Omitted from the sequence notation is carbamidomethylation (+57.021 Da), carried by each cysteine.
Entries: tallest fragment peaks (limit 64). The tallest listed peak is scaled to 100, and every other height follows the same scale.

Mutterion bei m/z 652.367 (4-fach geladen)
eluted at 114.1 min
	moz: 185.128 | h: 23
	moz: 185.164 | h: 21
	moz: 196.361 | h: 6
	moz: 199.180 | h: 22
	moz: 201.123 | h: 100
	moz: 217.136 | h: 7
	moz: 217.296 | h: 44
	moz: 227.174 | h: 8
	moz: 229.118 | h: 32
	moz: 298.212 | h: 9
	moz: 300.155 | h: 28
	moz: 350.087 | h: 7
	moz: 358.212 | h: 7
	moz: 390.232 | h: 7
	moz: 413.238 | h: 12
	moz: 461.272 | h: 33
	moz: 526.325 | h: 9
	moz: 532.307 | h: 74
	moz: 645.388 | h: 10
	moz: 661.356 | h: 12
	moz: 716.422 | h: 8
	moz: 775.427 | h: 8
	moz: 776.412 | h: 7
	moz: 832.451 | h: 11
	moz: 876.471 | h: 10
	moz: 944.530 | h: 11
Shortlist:
1. DIALLLSEKVSHQDILDAIAASGVK (99%)
Mods: none; Elemental formula: C115H196N30O38; Monoisotopic mass: 2605.4327 Da; Cleavages seen: 12 of 24; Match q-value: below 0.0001; Species: Streptococcus mutans; Neutral mass: 2605.439 Da; Order not shown by the fragments: D1-I2, L6-E8, K9-D14, L16-D17, S22-K25
Fragment ions: 185.128 is internal IA, 199.180 is internal LL-CO, 201.123 is a2, 227.174 is internal LL, 229.118 is b2, 298.212 is internal IAL, 300.155 is b3, 390.232 is y4, 413.238 is b4, 461.272 is y5, 526.325 is b5, 532.307 is y6, 645.388 is y7, 716.422 is y8, 775.427 is b14++, 876.471 is y17++, 944.530 is y10

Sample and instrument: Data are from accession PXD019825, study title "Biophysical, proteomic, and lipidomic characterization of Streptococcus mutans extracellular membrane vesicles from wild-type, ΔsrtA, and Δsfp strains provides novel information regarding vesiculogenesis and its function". The sample originates from Streptococcus mutans serotype C. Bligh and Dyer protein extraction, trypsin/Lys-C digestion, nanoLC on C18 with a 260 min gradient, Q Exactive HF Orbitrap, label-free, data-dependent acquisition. Sample conditions: material: cytoplasmic membrane; medium: Terleckyj defined medium; genotype: srtA deletion. Proteolysis was carried out with trypsin. Spectrometer: Q Exactive HF.